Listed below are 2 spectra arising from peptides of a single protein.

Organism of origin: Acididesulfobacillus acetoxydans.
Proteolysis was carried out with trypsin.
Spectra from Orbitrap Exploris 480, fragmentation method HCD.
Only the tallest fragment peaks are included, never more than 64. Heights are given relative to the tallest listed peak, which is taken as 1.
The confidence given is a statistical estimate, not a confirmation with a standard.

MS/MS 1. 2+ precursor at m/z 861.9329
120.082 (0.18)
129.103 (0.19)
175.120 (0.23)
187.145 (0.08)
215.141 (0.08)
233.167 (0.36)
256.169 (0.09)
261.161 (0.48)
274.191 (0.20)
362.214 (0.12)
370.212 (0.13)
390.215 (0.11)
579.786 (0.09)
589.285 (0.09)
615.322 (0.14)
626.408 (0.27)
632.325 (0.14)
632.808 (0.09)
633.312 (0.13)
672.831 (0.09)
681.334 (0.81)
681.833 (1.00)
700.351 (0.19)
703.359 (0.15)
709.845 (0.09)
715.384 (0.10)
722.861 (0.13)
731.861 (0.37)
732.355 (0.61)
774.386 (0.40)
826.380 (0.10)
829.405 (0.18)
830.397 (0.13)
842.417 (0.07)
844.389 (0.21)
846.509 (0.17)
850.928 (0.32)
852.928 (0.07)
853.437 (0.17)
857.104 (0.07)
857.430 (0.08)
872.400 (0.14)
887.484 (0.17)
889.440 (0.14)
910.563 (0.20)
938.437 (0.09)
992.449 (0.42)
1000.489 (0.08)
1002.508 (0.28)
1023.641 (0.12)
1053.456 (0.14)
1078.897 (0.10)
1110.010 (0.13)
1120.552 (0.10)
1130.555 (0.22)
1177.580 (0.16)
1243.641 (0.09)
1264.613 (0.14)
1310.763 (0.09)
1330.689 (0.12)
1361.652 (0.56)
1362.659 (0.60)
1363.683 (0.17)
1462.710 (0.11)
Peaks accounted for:
175.120  y1 +R
390.215  y3 +SQ
700.351  y5 +FY
829.405  y6 +E
992.449  y7 +Y
1120.552  y8 +K
1177.580  y9 +G
589.285  y9^2+
1264.613  y10 +S
632.808  y10^2+
1361.652  y11 +P
681.334  y11^2+
1462.710  y12 +T
731.861  y12^2+
261.161  b2 +FL
362.214  b3 +T
672.831  y11-17^2+
722.861  y12-18^2+
233.167  a2
852.928  precursor-18^2+
853.437  precursor-17^2+
370.212  int(PSGK)
120.082  immonium F
633.312  y10^2+ M+1
681.833  y11^2+ M+1
1362.659  y11 M+1
Best candidate: FLTPSGKYEFYSQR
Certainty: confident, 99%
Other contenders: none

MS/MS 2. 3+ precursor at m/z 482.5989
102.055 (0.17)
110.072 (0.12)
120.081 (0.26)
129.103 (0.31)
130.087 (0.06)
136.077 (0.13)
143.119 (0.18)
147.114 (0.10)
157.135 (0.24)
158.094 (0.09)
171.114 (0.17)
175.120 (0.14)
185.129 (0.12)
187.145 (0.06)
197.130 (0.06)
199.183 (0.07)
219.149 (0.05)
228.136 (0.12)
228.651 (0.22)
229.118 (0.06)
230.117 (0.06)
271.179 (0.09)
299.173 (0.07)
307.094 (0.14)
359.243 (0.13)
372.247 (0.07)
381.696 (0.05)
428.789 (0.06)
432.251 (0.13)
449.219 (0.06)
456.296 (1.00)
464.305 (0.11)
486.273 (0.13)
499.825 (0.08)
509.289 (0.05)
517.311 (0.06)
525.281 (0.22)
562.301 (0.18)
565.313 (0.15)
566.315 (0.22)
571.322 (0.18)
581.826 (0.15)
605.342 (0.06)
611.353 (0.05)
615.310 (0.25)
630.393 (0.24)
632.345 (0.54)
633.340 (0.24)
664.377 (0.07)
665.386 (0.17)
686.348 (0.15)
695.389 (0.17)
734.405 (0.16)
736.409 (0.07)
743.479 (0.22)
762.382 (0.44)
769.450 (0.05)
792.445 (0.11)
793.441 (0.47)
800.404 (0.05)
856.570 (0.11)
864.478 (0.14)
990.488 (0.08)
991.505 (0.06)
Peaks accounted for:
175.120  y1 +R
359.243  y3 +AL
456.296  y4 +P
228.651  y4^2+
571.322  y5 +D
449.219  b3 +YRE
562.301  b4 +L
633.340  b5 +A
762.382  b6 +E
381.696  b6^2+
990.488  b8 +LD
158.094  y1-17
271.179  y2-17
605.342  a5
102.055  immonium E
136.077  immonium Y
Best candidate: YRELAELDPALR
Certainty: confident, 99%
Other contenders: none
Probable co-eluting peptide: LRSEEANQAALLLDRVK (4+, m/z 482.28): y1 147.114, b4 486.273, y4 517.311, b5 615.310, y5 630.393, b6 686.348, y6 743.479, y7 856.570

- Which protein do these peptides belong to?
  Molybdopterin oxidoreductase (DEACI_1719, A0A8S0Y3Z7).

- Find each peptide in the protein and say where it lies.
  YRELAELDPALR (370-381), FLTPSGKYEFYSQR (533-546).

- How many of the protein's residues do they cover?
  The covered part amounts to 26 of 692 residues (4%).